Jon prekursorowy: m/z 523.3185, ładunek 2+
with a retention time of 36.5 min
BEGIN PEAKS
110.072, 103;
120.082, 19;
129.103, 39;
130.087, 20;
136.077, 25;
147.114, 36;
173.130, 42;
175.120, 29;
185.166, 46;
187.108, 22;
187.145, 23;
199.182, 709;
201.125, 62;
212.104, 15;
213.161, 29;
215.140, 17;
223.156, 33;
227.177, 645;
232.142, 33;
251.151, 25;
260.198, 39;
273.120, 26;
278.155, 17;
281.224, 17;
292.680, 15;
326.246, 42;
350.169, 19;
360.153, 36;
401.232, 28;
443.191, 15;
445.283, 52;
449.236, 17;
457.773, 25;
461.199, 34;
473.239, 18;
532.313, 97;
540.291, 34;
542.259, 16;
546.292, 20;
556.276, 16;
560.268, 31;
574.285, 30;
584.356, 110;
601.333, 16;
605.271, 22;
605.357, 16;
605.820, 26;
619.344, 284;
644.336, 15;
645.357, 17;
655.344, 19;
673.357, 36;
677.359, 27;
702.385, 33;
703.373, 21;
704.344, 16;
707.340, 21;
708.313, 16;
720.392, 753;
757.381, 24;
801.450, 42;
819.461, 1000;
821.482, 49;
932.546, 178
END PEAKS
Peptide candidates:
* ILVTSSGQIK (0.99)
Modified residues: none; Share of listed intensity explained: 80%; Cleavages seen: 8 of 9; Stretches of unproven order: G7-Q8
Labelled peaks:
BEGIN PEAKS
110.072, 103 [?];
120.082, 19 [?];
129.103, 39 [y1-H2O];
130.087, 20 [y1-NH3];
136.077, 25 [?];
147.114, 36 [y1];
173.130, 42 [internal-VT-CO];
175.120, 29 [?];
185.166, 46 [internal-LV-CO];
187.108, 22 [?];
187.145, 23 [?];
199.182, 709 [a2];
201.125, 62 [internal-VT];
212.104, 15 [?];
213.161, 29 [internal-LV];
215.140, 17 [?];
223.156, 33 [?];
227.177, 645 [b2];
232.142, 33 [?];
251.151, 25 [?];
260.198, 39 [y2];
273.120, 26 [internal-SGQ];
278.155, 17 [?];
281.224, 17 [?];
292.680, 15 [?];
326.246, 42 [b3];
350.169, 19 [?];
360.153, 36 [internal-SSGQ];
401.232, 28 [y8-H2O²⁺];
443.191, 15 [?];
445.283, 52 [y4];
449.236, 17 [?];
457.773, 25 [y9-H2O²⁺];
461.199, 34 [?];
473.239, 18 [?];
532.313, 97 [y5];
540.291, 34 [?];
542.259, 16 [?];
546.292, 20 [?];
556.276, 16 [?];
560.268, 31 [?];
574.285, 30 [?];
584.356, 110 [?];
601.333, 16 [y6-H2O];
605.271, 22 [?];
605.357, 16 [?];
605.820, 26 [?];
619.344, 284 [y6];
644.336, 15 [?];
645.357, 17 [?];
655.344, 19 [?];
673.357, 36 [?];
677.359, 27 [?];
702.385, 33 [y7-H2O];
703.373, 21 [y7-NH3];
704.344, 16 [?];
707.340, 21 [?];
708.313, 16 [?];
720.392, 753 [y7];
757.381, 24 [?];
801.450, 42 [y8-H2O];
819.461, 1000 [y8];
821.482, 49 [?];
932.546, 178 [y9]
END PEAKS

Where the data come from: The sample is from Homo sapiens. MS/MS fragmentation: HCD.